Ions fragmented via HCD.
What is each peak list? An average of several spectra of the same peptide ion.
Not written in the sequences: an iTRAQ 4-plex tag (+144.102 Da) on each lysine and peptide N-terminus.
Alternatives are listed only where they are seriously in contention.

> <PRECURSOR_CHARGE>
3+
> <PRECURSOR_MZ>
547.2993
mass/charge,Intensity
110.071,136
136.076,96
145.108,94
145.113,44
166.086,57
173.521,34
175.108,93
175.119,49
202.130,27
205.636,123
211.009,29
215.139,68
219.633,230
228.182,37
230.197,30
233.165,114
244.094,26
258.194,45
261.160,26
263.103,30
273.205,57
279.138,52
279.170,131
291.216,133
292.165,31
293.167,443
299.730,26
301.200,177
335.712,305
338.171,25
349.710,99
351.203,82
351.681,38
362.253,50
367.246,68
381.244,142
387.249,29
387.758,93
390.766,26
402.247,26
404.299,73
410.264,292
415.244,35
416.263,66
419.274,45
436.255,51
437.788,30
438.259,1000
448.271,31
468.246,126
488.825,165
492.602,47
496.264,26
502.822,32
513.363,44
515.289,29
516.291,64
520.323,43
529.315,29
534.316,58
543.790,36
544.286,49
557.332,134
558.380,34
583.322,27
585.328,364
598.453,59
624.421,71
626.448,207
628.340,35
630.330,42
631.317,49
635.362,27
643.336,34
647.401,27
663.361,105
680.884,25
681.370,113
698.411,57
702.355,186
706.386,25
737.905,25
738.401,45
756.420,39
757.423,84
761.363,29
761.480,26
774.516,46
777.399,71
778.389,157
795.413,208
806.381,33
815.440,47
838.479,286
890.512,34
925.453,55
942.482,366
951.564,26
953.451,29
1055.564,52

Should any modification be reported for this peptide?
Nope.

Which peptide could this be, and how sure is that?
GVHFIFNKENF [confident]

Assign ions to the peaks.
  166.086 y1
  681.370 y4
  795.413 y5
  942.482 y6
  1055.564 y7
  202.130 b1
  301.200 b2
  438.259 b3
  219.633 b3++
  585.328 b4
  293.167 b4++
  698.411 b5
  349.710 b5++
  680.884 b9++
  737.905 b10++
  263.103 y2-NH3
  663.361 y4-H2O
  777.399 y5-H2O
  778.389 y5-NH3
  925.453 y6-NH3
  273.205 a2
  410.264 a3
  557.332 a4
  233.165 internal-FI-CO
  244.094 internal-EN
  261.160 internal-FI
  387.249 internal-NK
  402.247 internal-KE
  516.291 internal-NKE
  534.316 internal-FNK
  630.330 internal-NKEN
  647.401 internal-IFNK
  110.071 imm H
  145.108 intact tag

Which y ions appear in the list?
y1, y4, y5, y6 and y7.

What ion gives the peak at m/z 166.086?
Assignment for m/z 166.086: y1, i.e. the last residue (F), charge 1+.

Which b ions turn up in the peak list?
b1, b2, b3, b4, b5, b9 and b10.